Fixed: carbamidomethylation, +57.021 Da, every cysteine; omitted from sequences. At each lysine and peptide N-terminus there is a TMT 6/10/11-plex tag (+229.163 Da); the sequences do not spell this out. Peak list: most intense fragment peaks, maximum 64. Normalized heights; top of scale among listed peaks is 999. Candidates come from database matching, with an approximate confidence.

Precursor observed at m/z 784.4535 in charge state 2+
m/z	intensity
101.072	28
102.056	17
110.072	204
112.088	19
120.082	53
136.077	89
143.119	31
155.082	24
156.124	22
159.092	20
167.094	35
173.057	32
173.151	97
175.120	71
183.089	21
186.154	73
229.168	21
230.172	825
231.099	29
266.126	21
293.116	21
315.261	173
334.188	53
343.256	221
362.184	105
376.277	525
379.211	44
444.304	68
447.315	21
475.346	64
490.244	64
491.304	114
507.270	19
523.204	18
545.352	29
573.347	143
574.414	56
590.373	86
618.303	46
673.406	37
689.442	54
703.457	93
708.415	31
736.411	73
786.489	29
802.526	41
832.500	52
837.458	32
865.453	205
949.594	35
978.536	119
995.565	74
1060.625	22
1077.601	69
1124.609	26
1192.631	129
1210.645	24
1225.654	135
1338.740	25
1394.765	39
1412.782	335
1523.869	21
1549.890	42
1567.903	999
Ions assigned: [(376.28, "y1"), (491.30, "y2"), (590.37, "y3"), (703.46, "y4"), (832.50, "y5"), (995.57, "y6"), (1124.61, "y7"), (1225.65, "y8"), (343.26, "b1"), (444.30, "b2"), (573.35, "b3"), (736.41, "b4"), (865.45, "b5"), (978.54, "b6"), (1077.60, "b7"), (1192.63, "b8"), (315.26, "a1"), (545.35, "a3"), (708.42, "a4"), (837.46, "a5"), (1567.90, "parent"), (523.20, "int(TEYE)"), (102.06, "imm(E)"), (136.08, "imm(Y)"), (230.17, "whole tag")]
Interpretation: ITEYELVDK (0.99)
Modifications: only the fixed ones | Chemical formula: C66[13C]8H120N12[15N]2O22 | Calculated monoisotopic mass: 1566.8911 Da | Mass error: +0.9 ppm | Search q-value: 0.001 | Source protein: DNA-directed RNA polymerase subunit beta' (rpoC, Q0K607) | Protein positions: 553-561 | Protein's organism: Cupriavidus necator | Neutral mass: 1566.892 Da

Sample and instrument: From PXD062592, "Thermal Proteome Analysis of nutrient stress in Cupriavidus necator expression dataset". The sample was obtained from Cupriavidus necator H16. Experimental condition: strain: H16; material: cells. Digestion enzyme: trypsin. Acquired on Q Exactive. Multiply charged fragments may be listed at their singly charged m/z, since the data were charge-deconvoluted.